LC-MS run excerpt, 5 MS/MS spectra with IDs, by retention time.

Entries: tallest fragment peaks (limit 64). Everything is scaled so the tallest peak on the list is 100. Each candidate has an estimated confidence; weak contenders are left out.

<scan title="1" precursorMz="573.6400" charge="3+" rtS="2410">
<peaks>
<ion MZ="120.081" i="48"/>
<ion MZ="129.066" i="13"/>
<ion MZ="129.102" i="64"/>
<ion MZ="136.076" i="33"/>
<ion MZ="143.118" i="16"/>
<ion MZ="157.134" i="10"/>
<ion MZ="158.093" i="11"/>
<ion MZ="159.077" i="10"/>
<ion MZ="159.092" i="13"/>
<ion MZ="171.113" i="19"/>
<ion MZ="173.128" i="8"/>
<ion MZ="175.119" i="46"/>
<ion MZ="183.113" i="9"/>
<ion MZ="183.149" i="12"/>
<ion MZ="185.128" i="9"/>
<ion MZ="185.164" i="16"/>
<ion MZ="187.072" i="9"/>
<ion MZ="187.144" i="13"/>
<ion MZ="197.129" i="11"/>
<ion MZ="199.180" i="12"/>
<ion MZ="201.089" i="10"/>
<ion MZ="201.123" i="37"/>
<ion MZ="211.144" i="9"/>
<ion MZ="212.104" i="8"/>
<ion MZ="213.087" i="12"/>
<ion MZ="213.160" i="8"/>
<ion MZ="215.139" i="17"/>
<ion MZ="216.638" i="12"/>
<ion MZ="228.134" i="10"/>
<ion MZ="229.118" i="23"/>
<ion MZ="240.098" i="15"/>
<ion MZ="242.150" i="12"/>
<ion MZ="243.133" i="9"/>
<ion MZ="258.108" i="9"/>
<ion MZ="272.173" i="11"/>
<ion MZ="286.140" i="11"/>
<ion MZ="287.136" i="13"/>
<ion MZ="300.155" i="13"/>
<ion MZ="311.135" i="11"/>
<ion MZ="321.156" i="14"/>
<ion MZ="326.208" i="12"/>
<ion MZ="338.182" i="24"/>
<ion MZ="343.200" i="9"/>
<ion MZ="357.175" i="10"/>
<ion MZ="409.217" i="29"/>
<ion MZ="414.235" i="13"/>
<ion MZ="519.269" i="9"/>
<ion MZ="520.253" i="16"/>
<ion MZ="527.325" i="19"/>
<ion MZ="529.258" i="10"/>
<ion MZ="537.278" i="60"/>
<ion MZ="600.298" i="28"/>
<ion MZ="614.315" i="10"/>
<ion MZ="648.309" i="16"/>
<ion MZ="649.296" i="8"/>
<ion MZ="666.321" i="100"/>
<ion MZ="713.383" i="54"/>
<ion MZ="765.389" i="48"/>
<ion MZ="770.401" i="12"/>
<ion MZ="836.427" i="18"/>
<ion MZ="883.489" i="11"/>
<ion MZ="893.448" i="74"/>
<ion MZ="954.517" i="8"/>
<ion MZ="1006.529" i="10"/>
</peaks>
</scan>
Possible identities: {"GEKVDALLGAVEQAYR": "99%"}
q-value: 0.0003
Marked peaks:
m/z 129.066: GA internal
m/z 136.076: Imm-Y
m/z 143.118: LG-CO internal
m/z 157.134: AL-CO internal
m/z 158.093: y1-NH3+
m/z 159.077: a2+
m/z 171.113: LG internal
m/z 175.119: y1+
m/z 185.128: AL internal
m/z 187.072: b2+
m/z 201.123: VE-CO internal
m/z 228.134: GAV internal
m/z 229.118: VE internal
m/z 240.098: EQ-H2O internal
m/z 242.150: LGA internal
m/z 258.108: EQ internal
m/z 286.140: VDA internal
m/z 300.155: DAL internal
m/z 321.156: y2-NH3+
m/z 338.182: y2+
m/z 343.200: KVD internal
m/z 357.175: VEQ internal
m/z 409.217: y3+
m/z 414.235: b4+
m/z 519.269: y4-H2O+
m/z 520.253: y4-NH3+
m/z 529.258: b5+
m/z 537.278: y4+
m/z 600.298: b6+
m/z 648.309: y5-H2O+
m/z 649.296: y5-NH3+
m/z 666.321: y5+
m/z 713.383: b7+
m/z 765.389: y6+
m/z 836.427: y7+
m/z 883.489: b9+
m/z 893.448: y8+
m/z 1006.529: y9+

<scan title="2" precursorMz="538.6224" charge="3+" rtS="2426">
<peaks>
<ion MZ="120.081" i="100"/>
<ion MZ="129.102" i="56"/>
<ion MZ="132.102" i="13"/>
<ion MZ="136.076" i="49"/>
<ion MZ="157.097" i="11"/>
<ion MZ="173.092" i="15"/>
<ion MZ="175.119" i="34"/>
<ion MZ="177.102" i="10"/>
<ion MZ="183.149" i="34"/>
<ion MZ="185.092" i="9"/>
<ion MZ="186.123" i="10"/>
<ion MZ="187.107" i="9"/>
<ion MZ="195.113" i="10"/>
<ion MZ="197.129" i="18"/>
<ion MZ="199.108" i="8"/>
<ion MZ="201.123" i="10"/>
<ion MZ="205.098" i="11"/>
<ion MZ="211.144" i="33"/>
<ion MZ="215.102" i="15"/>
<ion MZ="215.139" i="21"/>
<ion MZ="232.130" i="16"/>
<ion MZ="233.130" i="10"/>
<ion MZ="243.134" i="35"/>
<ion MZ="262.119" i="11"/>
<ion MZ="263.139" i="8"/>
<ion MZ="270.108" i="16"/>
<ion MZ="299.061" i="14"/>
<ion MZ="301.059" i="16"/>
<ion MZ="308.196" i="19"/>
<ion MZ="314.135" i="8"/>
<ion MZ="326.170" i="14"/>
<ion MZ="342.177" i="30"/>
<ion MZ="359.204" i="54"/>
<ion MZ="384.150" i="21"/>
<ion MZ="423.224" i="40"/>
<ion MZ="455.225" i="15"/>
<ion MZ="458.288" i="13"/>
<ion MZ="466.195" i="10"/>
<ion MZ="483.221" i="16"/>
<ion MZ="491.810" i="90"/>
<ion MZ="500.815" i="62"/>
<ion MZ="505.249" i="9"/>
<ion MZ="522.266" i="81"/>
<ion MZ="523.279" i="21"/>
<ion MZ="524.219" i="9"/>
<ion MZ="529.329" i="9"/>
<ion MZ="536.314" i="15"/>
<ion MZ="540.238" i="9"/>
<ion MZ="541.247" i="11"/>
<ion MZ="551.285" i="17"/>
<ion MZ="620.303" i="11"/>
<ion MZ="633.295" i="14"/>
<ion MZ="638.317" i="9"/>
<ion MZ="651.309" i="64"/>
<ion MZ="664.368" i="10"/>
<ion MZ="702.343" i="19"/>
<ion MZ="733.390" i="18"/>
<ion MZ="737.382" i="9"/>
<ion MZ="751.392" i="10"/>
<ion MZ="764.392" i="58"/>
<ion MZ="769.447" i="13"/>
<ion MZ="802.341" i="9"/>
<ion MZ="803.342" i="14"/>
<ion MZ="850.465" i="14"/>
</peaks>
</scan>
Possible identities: {"LPPLDQSVIEYPSR": "99%"}
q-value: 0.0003
Marked peaks:
m/z 136.076: Imm-Y
m/z 157.097: PS-CO internal
m/z 175.119: y1+
m/z 183.149: a2+
m/z 185.092: PS internal
m/z 187.107: SV internal
m/z 195.113: PP internal
m/z 211.144: b2+
m/z 215.139: IE-CO internal
m/z 243.134: IE internal
m/z 308.196: b3+
m/z 326.170: PLD internal
m/z 342.177: y3-NH3+
m/z 359.204: y3+
m/z 423.224: y7-H2O++
m/z 522.266: y4+
m/z 536.314: b5+
m/z 551.285: PPLDQ internal
m/z 633.295: y5-H2O+
m/z 638.317: PPLDQS internal
m/z 651.309: y5+
m/z 664.368: b6+
m/z 733.390: b7-H2O+
m/z 751.392: b7+
m/z 764.392: y6+
m/z 850.465: b8+

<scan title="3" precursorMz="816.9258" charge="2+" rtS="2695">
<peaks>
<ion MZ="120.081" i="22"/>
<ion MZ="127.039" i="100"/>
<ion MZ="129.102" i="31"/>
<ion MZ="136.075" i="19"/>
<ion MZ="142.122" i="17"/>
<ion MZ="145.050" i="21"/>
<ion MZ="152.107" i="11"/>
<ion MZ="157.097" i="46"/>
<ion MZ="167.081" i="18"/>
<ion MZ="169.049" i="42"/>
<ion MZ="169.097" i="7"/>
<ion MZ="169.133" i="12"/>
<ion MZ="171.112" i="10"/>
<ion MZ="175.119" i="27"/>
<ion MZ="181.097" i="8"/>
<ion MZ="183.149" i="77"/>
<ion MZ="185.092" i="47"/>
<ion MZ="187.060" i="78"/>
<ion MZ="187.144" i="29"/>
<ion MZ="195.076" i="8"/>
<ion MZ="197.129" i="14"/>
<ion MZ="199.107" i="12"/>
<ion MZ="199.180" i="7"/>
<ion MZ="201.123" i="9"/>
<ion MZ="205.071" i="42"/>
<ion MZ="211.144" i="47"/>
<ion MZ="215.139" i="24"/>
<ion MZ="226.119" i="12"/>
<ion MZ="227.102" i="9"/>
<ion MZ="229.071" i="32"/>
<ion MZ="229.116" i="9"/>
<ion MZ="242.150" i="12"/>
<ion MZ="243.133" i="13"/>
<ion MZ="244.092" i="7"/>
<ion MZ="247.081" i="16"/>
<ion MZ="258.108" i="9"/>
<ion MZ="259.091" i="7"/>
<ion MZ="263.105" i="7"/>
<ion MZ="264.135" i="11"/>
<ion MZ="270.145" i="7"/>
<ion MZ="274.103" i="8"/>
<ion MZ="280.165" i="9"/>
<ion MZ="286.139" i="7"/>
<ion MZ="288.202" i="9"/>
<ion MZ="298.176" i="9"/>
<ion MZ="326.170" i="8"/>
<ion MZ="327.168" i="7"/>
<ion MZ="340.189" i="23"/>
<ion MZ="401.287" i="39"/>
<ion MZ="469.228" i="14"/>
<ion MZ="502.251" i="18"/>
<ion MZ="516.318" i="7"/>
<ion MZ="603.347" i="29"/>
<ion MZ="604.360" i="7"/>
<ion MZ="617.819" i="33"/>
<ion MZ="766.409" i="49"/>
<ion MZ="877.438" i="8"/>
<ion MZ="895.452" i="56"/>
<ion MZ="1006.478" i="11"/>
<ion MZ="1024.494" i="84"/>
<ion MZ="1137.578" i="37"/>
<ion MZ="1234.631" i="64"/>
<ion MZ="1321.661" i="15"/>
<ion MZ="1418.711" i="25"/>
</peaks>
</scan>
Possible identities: {"LTPSPLEEYSDILR": "99%"}
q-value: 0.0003; From protein: Small ribosomal subunit protein uS5 (AA0117_g2413, A0A177E3F8); Protein positions: 242-255
Marked peaks:
m/z 136.075: Imm-Y
m/z 175.119: y1+
m/z 187.144: a2+
m/z 197.129: b2-H2O+
m/z 215.139: b2+
m/z 280.165: SPL-H2O internal
m/z 286.139: TPS internal
m/z 288.202: y2+
m/z 298.176: SPL internal
m/z 340.189: PLE internal
m/z 401.287: y3+
m/z 469.228: PLEE internal
m/z 516.318: y4+
m/z 603.347: y5+
m/z 617.819: y10++
m/z 766.409: y6+
m/z 877.438: y7-H2O+
m/z 895.452: y7+
m/z 1006.478: y8-H2O+
m/z 1024.494: y8+
m/z 1137.578: y9+
m/z 1234.631: y10+
m/z 1321.661: y11+
m/z 1418.711: y12+

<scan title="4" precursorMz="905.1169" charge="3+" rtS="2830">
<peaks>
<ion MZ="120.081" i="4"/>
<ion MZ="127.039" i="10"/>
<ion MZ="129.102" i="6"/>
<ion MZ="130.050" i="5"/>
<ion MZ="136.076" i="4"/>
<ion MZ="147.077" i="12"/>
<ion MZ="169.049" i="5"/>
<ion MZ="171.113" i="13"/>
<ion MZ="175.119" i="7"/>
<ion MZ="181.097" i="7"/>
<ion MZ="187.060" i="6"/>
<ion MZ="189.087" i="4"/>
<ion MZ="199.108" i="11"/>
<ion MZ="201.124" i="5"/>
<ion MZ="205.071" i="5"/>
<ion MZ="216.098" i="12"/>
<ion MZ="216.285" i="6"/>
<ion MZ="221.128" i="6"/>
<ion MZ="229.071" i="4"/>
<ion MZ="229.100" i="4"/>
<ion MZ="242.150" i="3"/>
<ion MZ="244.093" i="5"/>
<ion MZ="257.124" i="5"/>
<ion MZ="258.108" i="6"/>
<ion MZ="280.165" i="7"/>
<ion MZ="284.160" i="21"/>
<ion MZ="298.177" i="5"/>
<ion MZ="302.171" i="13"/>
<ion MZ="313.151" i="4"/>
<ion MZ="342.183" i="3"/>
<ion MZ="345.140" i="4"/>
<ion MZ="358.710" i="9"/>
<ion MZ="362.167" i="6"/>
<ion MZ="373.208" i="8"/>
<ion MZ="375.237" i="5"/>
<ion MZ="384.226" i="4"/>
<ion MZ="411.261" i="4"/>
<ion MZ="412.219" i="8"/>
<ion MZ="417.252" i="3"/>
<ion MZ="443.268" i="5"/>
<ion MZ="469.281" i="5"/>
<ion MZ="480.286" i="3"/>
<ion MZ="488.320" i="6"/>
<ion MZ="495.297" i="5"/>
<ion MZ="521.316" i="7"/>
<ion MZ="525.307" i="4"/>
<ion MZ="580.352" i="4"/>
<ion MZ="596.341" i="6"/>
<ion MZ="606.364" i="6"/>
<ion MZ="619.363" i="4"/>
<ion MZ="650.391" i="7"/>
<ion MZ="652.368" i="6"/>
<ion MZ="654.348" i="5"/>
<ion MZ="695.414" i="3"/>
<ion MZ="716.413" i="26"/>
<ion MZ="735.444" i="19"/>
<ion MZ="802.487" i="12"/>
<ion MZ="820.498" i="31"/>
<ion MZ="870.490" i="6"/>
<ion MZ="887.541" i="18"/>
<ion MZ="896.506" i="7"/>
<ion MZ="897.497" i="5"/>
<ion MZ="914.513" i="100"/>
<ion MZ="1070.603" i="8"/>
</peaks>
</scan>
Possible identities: {"TSLAPTVLQDSDDNGEGVPTPMLSIR": "90%"}
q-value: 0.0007; From protein: Fatty acid synthase subunit beta (AA0117_g9907, A0A177DWF7); Protein positions: 325-350
Marked peaks:
m/z 171.113: PT-CO internal
m/z 175.119: y1+
m/z 181.097: PT-H2O internal
m/z 189.087: b2+
m/z 199.108: PT internal
m/z 201.124: SL internal
m/z 216.098: QD-CO internal
m/z 229.100: PM internal
m/z 242.150: LQ internal
m/z 244.093: QD internal
m/z 280.165: PTV-H2O internal
m/z 284.160: b3-H2O+
m/z 298.177: PTV internal
m/z 302.171: b3+
m/z 342.183: PML internal
m/z 358.710: y6++
m/z 373.208: b4+
m/z 375.237: y3+
m/z 411.261: PTVL internal
m/z 488.320: y4+
m/z 619.363: y5+
m/z 652.368: b7-H2O+
m/z 654.348: PTVLQD internal
m/z 716.413: y6+
m/z 896.506: y8-H2O+
m/z 914.513: y8+
m/z 1070.603: y10+

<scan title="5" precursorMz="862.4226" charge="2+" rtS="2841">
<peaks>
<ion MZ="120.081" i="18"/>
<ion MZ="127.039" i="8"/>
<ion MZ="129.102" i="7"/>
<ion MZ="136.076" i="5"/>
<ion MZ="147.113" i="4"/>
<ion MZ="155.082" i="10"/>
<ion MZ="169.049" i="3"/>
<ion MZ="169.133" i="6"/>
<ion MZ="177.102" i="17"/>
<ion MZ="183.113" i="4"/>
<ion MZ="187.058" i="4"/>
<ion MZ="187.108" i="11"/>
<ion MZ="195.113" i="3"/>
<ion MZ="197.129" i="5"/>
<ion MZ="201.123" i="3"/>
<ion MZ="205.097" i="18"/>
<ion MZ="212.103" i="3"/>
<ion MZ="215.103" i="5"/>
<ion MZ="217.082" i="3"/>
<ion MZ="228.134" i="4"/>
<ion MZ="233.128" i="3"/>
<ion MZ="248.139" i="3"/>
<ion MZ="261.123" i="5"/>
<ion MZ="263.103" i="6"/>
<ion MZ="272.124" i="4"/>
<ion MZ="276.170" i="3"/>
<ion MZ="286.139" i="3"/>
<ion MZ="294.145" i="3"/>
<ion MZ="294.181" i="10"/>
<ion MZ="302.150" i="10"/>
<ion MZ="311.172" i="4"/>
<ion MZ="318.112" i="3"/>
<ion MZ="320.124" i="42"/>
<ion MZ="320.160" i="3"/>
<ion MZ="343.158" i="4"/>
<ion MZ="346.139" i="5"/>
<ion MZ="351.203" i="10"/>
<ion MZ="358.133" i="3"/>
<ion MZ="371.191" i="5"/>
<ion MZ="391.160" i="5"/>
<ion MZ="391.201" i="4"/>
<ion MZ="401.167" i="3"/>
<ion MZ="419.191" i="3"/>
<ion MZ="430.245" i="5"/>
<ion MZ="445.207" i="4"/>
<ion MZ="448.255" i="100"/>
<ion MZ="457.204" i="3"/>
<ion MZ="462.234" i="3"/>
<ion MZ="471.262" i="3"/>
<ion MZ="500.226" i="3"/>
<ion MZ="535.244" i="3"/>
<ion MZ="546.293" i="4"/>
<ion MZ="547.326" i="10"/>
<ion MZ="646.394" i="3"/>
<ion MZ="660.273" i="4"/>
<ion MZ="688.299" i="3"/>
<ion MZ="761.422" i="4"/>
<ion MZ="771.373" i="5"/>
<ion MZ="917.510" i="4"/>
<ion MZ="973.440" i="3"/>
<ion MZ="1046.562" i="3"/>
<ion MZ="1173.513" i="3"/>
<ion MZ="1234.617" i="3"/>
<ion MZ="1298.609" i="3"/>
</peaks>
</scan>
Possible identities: {"GFDVAGMEGVDVVPGFK": "99%"}
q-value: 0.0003
Marked peaks:
m/z 120.081: Imm-F
m/z 129.102: y1-H2O+
m/z 147.113: y1+
m/z 155.082: PG internal
m/z 169.133: VP-CO internal
m/z 177.102: a2+
m/z 187.108: DV-CO internal
m/z 197.129: VP internal
m/z 205.097: b2+
m/z 215.103: DV internal
m/z 228.134: VAG internal
m/z 263.103: FD internal
m/z 272.124: GVD internal
m/z 276.170: y2-H2O+
m/z 286.139: DVA internal
m/z 294.181: y2+
m/z 302.150: PGF internal
m/z 318.112: GME internal
m/z 320.124: b3+
m/z 351.203: y3+
m/z 371.191: GVDV internal
m/z 391.201: a4+
m/z 401.167: EGVD internal
m/z 419.191: b4+
m/z 430.245: y4-H2O+
m/z 448.255: y4+
m/z 547.326: y5+
m/z 646.394: y6+
m/z 761.422: y7+
m/z 917.510: y9+
m/z 1046.562: y10+
m/z 1234.617: y12+

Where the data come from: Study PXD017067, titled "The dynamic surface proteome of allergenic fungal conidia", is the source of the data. Proteolysis: trypsin. Source instrument: Q Exactive.